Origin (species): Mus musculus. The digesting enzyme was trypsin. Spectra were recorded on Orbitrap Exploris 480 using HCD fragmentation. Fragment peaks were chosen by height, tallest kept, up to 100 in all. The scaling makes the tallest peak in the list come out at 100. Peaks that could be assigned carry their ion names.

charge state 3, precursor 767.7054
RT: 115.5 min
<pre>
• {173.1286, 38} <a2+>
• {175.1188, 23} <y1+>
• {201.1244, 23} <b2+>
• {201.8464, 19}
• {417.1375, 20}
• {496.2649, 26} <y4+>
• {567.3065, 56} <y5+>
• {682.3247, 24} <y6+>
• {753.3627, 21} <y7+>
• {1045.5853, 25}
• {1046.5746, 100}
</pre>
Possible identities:
  SLYGDLDAALSAEELADAPHSR - good, 90%
Elemental formula: C98H153N27O37; Calculated monoisotopic mass: 2300.0921 Da; Intensity explained: 56%; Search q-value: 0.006; Protein: Microtubule cross-linking factor 2 (Mtcl2, E1U8D0); Position in protein: 419-440; Observed mass: 2300.094 Da